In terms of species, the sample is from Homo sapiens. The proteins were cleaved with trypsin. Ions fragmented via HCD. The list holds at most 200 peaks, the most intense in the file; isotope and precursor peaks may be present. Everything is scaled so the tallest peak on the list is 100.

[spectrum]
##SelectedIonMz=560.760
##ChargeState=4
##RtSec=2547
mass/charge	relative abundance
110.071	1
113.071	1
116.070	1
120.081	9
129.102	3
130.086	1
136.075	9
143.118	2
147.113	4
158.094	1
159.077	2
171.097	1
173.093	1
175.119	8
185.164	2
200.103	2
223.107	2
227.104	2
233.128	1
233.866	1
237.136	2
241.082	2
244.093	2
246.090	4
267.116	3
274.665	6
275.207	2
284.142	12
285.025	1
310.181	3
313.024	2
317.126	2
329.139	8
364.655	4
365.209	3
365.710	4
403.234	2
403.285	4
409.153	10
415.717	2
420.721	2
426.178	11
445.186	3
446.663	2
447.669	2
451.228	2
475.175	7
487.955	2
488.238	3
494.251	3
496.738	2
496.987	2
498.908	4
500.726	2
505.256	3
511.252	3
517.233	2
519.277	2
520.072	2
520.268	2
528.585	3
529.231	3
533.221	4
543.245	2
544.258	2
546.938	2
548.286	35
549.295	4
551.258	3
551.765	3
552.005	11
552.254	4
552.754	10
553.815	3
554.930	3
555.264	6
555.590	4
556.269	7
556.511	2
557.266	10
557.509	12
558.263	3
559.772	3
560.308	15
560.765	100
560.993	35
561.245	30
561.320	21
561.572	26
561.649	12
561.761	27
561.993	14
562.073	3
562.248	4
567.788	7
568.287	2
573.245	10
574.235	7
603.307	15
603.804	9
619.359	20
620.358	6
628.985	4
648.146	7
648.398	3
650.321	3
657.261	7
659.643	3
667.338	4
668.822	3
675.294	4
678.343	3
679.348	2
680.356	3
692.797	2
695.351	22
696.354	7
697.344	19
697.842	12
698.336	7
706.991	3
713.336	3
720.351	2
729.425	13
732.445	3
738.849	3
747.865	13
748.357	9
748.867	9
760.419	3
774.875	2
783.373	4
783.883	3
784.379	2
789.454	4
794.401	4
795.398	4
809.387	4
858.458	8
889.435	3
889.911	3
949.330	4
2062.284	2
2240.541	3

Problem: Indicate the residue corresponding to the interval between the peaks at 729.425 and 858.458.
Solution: The gap is 129.033, which matches glutamate (E), residue mass 129.043.

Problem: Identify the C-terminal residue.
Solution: K, lysine.

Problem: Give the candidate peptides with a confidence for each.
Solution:
1. MNAQETATGMAFEEPIDEKK (confidence 99%)

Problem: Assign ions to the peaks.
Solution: y1 +K (147.113), y2 +K (275.207), y4 +DE (519.277), y6 +PI (729.425), y6^2+ (365.209), y7 +E (858.458), y8^2+ +E (494.251), y9^2+ +F (567.788), y10^2+ +A (603.307), y11^2+ +M (668.822), y12^2+ +G (697.344), y13^2+ +T (747.865), y13^3+ (498.908), y14^2+ +A (783.373), y15^3+ +T (556.269), b2 +MN (246.090), b3 +A (317.126), b4 +Q (445.186), b5 +E (574.235), y1-18 (129.102), y1-17 (130.086), y7-18^2+ (420.721), y13-18^2+ (738.849), y14-17^2+ (774.875), y16-18^2+ (889.435), y16-17^2+ (889.911), b6-18 (657.261), precursor-17^4+ (556.511), imm(F) (120.081), y9^2+ M+1 (568.287), y10^2+ M+1 (603.804), y12^2+ M+1 (697.842)

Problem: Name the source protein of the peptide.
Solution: 17S U2 SnRNP complex component HTATSF1 (HTATSF1, O43719), residues 411 to 430.

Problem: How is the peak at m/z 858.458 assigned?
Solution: That peak, m/z 858.458, is y7: the last 7 residues (EPIDEKK), charge 1+.

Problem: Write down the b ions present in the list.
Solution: b2, b3, b4 and b5.

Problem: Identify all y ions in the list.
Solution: y1, y2, y4, y6, y7, y8, y9, y10, y11, y12, y13, y14 and y15.